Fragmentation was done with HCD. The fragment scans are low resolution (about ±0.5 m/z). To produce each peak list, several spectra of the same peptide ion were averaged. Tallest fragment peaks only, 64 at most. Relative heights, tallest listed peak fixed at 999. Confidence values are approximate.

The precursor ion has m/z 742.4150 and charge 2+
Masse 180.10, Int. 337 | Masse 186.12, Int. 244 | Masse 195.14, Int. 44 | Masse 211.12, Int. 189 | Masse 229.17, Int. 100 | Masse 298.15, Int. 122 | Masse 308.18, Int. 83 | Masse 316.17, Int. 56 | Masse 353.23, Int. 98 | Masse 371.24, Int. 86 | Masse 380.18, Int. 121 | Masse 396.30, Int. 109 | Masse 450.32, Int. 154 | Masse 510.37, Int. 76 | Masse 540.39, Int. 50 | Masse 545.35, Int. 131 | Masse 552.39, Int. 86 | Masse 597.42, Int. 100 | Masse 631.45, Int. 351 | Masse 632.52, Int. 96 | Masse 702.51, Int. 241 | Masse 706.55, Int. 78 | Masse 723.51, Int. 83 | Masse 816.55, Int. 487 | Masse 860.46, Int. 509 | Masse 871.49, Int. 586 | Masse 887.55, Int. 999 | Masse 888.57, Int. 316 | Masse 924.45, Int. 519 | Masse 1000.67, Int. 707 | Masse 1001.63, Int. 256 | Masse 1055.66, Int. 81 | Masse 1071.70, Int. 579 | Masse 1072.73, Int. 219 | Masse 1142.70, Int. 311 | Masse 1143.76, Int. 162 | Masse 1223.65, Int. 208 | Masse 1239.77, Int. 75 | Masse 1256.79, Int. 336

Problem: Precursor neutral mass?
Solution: A neutral mass of 1482.815 Da follows from (m/z − 1.00728) × 2.

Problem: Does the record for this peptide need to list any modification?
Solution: None.

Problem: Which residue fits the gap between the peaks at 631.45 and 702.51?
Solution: The separation is 71.06, consistent with alanine (A) at residue mass 71.04.

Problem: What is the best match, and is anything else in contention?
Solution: NLNAALANAGLGGSIK
Probability correct: 99%
Could also be: n/a

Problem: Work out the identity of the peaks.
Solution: 887.55 (y10), 1000.67 (y11), 1071.70 (y12), 816.55 (y9), 631.45 (y7), 1256.79 (y14), 888.57 (y10 M+1), 1142.70 (y13), 1001.63 (y11 M+1), 702.51 (y8), 1072.73 (y12 M+1), 211.12 (b2-NH3), 1143.76 (y13 M+1), 396.30 (b4-NH3), 597.42 (b6), 632.52 (y7 M+1), 1239.77 (y14-NH3)

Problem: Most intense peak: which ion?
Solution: m/z 887.55 is due to y10, that is, the last 10 residues (ANAGLGGSIK), charge 1+.